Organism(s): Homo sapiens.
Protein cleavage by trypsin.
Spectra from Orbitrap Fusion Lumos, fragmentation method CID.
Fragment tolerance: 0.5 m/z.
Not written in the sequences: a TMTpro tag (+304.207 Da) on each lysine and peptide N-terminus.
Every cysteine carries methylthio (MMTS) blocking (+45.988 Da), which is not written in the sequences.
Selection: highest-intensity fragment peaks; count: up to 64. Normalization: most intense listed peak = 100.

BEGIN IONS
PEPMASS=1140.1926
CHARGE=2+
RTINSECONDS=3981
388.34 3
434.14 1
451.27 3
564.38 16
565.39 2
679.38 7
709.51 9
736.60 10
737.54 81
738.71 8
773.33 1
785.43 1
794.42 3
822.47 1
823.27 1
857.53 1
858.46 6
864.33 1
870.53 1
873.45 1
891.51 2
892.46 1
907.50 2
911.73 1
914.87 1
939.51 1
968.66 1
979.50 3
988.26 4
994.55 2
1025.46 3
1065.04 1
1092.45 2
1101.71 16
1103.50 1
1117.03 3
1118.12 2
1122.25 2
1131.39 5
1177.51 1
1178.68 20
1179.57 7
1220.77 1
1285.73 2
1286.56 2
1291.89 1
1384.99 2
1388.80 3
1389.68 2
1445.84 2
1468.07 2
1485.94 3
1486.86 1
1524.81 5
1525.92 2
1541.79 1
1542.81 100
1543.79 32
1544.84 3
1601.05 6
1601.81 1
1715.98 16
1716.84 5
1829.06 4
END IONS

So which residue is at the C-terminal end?
K, that is, lysine.

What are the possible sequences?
{"KPGPLPSSLDDLK": "99%"}

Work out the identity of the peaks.
y1+ 451.27, y2+ 564.38, y2+ isotope 565.39, y3+ 679.38, a1+ 709.51, b1+ 737.54, b1+ isotope 738.71, y4+ 794.42, b11++ 858.46, y5+ 907.50, y6+ 994.55, b5+ 1101.71, parent-H2O++ 1131.39, y8+ 1178.68, y8+ isotope 1179.57, b7+ 1285.73, b7+ isotope 1286.56, y10+ 1388.80, y10+ isotope 1389.68, y11+ 1445.84, b9+ 1485.94, b9+ isotope 1486.86, y12-H2O+ 1524.81, y12+ 1542.81, y12+ isotope 1543.79, b10+ 1601.05, b11+ 1715.98, b11+ isotope 1716.84, b12+ 1829.06